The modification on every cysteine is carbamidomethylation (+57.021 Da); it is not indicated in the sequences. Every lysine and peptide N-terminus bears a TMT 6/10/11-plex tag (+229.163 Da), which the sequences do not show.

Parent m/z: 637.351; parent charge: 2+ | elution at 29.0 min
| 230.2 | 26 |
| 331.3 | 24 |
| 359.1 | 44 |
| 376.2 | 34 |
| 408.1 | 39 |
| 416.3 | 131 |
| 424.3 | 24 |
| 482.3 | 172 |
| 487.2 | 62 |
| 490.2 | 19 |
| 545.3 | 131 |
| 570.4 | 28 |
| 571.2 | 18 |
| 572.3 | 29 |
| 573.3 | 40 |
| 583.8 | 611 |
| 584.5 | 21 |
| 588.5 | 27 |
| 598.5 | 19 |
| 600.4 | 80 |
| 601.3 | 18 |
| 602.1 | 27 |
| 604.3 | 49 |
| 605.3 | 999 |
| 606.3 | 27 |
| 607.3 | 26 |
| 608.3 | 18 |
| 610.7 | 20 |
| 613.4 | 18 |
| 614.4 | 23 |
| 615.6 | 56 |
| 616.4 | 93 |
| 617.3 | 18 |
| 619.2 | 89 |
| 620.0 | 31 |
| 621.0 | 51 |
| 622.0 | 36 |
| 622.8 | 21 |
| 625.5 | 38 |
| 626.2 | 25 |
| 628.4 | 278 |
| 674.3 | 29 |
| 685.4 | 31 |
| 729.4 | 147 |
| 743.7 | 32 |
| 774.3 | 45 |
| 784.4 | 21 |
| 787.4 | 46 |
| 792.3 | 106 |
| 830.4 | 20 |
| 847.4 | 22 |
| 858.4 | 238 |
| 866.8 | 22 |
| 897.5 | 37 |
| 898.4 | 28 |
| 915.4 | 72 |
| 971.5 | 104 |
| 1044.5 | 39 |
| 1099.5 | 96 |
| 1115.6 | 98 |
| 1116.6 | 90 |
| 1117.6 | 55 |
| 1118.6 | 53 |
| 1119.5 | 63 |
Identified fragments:
416.3  y3
545.3  y4
674.3  y5
787.4  y6
915.4  y7
359.1  b1
487.2  b2
600.4  b3
729.4  b4
858.4  b5
971.5  b6
1099.5  b7
897.5  y7-H2O
331.3  a1
572.3  a3
830.4  a5
628.4  precursor-H2O++
601.3  b3 M+1
Peptide call: EQIEELQR
ID confidence: confident
Modified residues: only the fixed ones | Monoisotopic mass: 1272.6877 Da | Intensity explained: 31% | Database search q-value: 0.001 | Protein match: Centrosome-associated protein CEP250 (CEP250, Q9BV73)

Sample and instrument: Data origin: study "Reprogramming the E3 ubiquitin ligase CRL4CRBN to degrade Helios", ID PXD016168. Organism(s): Homo sapiens. Recorded for this sample: run type: fraction series; strain: Jurkat; material: cells; health: T-cell acute lymphoblastic leukemia cell line; time: 4 hours; tmt channels: vehicle (DMSO) x3, ALV1 1 µM, ALV2 1 µM; fraction: 2. Proteolytic enzyme: trypsin. Mass spectrometer Orbitrap Fusion Lumos, fragmentation CID. Fragment m/z values are accurate only to about 0.5.